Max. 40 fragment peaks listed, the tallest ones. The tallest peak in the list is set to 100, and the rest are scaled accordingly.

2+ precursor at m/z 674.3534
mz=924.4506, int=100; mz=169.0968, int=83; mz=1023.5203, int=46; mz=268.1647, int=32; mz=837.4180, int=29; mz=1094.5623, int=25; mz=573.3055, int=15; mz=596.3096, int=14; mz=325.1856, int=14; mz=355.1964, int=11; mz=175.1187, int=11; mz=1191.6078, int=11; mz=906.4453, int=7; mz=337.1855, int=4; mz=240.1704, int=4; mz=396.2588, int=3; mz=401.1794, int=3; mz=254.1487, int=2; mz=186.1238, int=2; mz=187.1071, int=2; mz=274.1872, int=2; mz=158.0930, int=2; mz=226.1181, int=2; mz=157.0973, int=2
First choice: GVPAVSYTGNQVR (prob. 99%)
Elemental formula: C58H94N18O19
Error: -1.5 ppm
Intensity explained: 96%
Cleavages seen: 8 of 12
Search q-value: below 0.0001
From protein: Aspartokinase (lysC, O69077)
Residues: 89-101
Measured neutral mass: 1346.692 Da
Residues the ladder does not order: G1-V2, Y7-T8, G9-Q11
Ions assigned: b(2)+ (157.0973); y(1)-NH3+ (158.0930); int PA (169.0968); y(1)+ (175.1187); int VS (187.1071); b(3)+ (254.1487); int VPA (268.1647); y(2)+ (274.1872); b(4)+ (325.1856); int PAVS (355.1964); int TGNQ (401.1794); y(5)+ (573.3055); y(11)++ (596.3096); y(7)+ (837.4180); y(8)-H2O+ (906.4453); y(8)+ (924.4506); y(9)+ (1023.5203); y(10)+ (1094.5623); y(11)+ (1191.6078)

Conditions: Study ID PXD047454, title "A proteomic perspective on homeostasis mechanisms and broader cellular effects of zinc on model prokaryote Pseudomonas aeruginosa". Sample origin: Pseudomonas aeruginosa PAO1. Conditions of this sample: material: cells; medium: M9 minimal medium; time: 16 h (mid-log phase). Digest: trypsin. Instrument = Q Exactive.